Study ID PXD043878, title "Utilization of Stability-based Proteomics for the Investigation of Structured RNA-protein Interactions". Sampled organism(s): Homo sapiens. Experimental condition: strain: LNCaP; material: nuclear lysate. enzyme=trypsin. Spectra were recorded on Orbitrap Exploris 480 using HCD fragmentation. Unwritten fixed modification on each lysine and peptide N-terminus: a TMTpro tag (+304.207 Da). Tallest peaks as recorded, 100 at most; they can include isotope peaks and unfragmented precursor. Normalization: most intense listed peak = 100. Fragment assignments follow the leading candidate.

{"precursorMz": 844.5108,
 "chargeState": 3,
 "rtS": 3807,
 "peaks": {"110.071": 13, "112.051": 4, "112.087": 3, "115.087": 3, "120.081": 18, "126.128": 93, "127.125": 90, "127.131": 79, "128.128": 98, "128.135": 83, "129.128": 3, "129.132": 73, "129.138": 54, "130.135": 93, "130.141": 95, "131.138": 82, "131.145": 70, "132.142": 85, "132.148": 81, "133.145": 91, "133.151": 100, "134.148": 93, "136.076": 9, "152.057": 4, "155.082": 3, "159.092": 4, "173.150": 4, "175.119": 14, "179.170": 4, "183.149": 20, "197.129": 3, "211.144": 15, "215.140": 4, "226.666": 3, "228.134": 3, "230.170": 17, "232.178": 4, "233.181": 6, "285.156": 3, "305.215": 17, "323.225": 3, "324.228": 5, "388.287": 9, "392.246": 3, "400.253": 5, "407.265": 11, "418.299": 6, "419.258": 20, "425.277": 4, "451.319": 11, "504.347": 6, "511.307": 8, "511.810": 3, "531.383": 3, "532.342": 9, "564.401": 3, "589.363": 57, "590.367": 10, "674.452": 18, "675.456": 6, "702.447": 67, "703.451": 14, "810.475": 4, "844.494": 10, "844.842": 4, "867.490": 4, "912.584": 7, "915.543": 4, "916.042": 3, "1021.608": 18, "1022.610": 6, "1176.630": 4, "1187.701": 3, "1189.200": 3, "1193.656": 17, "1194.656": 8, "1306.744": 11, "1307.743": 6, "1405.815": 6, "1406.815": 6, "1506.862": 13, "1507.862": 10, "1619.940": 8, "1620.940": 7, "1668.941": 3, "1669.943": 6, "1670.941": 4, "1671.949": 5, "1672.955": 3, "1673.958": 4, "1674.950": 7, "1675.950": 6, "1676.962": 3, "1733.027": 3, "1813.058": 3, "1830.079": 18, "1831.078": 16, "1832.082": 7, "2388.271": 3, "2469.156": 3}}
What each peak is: 133.151 reporter ion | 128.128 reporter ion | 130.141 reporter ion | 126.128 reporter ion | 130.135 reporter ion | 134.148 reporter ion | 133.145 reporter ion | 127.125 reporter ion | 132.142 reporter ion | 128.135 reporter ion | 131.138 reporter ion | 132.148 reporter ion | 127.131 reporter ion | 129.132 reporter ion | 131.145 reporter ion | 702.447 b(4) | 589.363 b(3) | 129.138 reporter ion | 183.149 internal IP-CO | 419.258 b(1) | 1830.079 y(14) | 674.452 a(4) | 1021.608 y(6) | 1193.656 y(8) | 305.215 whole tag | 1831.078 y(14) 13C | 211.144 internal IP | 703.451 b(4) 13C | 175.119 y(1) | 1506.862 y(11) | 1306.744 y(9) | 590.367 b(3) 13C | 1507.862 y(11) 13C | 532.342 b(2) | 1194.656 y(8) 13C | 511.307 y(6)++ | 1619.940 y(12) | 1832.082 y(14) 13C2 | 912.584 b(6) | 1620.940 y(12) 13C | 1022.610 y(6) 13C | 675.456 a(4) 13C | 504.347 a(2) | 1307.743 y(9) 13C | 1405.815 y(10) | 1406.815 y(10) 13C | 324.228 internal IPI | 215.140 internal IT | 810.475 y(12)++ | 915.543 y(14)++ | 1176.630 y(8)-NH3 | 425.277 internal PIIT | 129.128 reporter ion | 1813.058 y(14)-NH3 | 1733.027 y(13) | 197.129 internal IT-H2O | 511.810 y(6)++ 13C | 916.042 y(14)++ 13C | 112.087 imm. R-NH3
Likeliest peptide: NLGIPIITVLGDSKNNVR
Estimated confidence: 99%
Mods: only the fixed ones | Precursor error: +0.5 ppm | Bonds covered: 12 of 17 | From protein: Cytoskeleton-associated protein 5 (CKAP5, Q14008) | Protein positions: 941-958 | Species: Homo sapiens | Observed mass: 2530.511 Da